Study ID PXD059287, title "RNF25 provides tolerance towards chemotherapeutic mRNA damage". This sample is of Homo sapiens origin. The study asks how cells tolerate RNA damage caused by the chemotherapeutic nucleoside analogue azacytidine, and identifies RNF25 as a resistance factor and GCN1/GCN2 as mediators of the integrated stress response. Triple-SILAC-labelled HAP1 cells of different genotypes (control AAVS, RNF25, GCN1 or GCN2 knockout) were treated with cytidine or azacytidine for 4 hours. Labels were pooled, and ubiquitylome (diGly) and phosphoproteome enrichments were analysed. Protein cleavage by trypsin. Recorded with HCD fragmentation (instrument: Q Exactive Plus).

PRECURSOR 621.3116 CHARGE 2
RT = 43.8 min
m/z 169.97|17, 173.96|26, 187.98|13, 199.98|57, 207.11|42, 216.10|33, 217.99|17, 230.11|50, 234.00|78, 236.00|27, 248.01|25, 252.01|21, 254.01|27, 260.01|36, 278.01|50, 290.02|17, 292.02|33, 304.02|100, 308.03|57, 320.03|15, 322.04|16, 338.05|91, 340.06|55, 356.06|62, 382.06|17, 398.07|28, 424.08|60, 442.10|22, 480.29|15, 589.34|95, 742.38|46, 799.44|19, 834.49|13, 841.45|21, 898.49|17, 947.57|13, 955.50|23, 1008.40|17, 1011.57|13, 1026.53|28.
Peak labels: 216.10 [b2] | 480.29 [y4] | 742.38 [y6] | 841.45 [y7] | 955.50 [y8] | 1026.53 [y9]
ID: TNANVFDEAVR[Label:13C(6)]
Assignment confidence: 0.80
Measured neutral mass: 1240.609 Da